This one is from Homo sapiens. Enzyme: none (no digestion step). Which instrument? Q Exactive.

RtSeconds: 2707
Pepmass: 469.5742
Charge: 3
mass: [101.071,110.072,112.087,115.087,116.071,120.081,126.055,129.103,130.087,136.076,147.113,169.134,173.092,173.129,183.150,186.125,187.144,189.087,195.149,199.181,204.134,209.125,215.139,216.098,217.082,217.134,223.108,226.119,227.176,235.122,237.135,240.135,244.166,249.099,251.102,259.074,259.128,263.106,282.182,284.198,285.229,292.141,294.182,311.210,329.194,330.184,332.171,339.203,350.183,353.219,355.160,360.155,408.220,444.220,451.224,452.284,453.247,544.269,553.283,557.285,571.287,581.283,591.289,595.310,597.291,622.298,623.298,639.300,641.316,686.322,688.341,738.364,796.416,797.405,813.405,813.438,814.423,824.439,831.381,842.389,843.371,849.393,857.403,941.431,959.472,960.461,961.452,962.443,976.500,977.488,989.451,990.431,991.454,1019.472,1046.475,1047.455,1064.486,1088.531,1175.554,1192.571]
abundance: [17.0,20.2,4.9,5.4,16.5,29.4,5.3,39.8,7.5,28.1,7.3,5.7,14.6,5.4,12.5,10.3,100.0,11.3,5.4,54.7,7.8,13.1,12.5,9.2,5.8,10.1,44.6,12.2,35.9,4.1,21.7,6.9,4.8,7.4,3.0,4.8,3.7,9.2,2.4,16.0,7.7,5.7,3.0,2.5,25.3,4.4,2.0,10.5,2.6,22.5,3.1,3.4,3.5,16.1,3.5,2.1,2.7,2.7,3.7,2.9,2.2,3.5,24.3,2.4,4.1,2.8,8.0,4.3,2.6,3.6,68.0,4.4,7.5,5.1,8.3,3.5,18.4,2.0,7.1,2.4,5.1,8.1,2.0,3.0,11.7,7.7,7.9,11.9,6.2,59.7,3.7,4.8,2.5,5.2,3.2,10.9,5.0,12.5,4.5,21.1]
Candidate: TLSQYSRYGFGK, very strong
Calculated mass: 1405.6990 Da; Precursor error: +1.2 ppm; Explained intensity: 37%; Species: Homo sapiens; Order taken from the database: T1-L2, S6-R7, G9-F10
Marked peaks: 101.071 (Imm-Q), 112.087 (Imm-R-NH3), 120.081 (Imm-F), 129.103 (y1-H2O), 130.087 (y1-NH3), 136.076 (Imm-Y), 147.113 (y1), 186.125 (y2-H2O), 187.144 (a2), 204.134 (y2), 215.139 (b2), 408.220 (y4), 544.269 (y9-H2O++), 553.283 (y9++), 571.287 (y5), 622.298 (b11-NH3++), 796.416 (y7-H2O), 797.405 (y7-NH3), 814.423 (y7), 959.472 (y8-H2O), 960.461 (y8-NH3), 977.488 (y8), 1088.531 (y9-NH3), 1175.554 (y10-NH3), 1192.571 (y10)